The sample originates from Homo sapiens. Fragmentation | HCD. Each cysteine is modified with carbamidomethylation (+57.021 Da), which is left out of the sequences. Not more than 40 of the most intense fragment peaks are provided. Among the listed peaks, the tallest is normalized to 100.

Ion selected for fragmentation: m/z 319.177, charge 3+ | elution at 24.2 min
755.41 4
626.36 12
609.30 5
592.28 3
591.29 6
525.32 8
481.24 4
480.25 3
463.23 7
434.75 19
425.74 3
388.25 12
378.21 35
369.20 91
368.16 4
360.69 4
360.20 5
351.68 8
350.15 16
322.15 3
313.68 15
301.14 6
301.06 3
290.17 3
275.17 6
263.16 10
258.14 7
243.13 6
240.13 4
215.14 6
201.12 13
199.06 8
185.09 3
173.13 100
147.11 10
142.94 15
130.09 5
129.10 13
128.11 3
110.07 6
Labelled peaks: 147.11 y1 +K, 275.17 y2 +Q, 388.25 y3 +L, 525.32 y4 +H, 263.16 y4++, 626.36 y5 +T, 313.68 y5++, 755.41 y6 +E, 378.21 y6++, 434.75 y7++ +L, 290.17 y7+++, 201.12 b2 +SL, 129.10 y1-H2O, 130.09 y1-NH3, 258.14 y2-NH3, 369.20 y6-H2O++, 425.74 y7-H2O++, 173.13 a2, 215.14 internal LE-CO, 243.13 internal LE, 350.15 internal ETH-H2O, 368.16 internal ETH, 480.25 internal THLQ, 110.07 imm H
Interpretation: SLETHLQK (confident, 99%)
Chemical formula: C41H70N12O14; Theoretical neutral mass: 954.5134 Da; Intensity explained: 82%; Cleavages seen: 7 of 7; Source protein: Receptor-type tyrosine-protein phosphatase alpha (PTPRA, P18433); Location: 513-520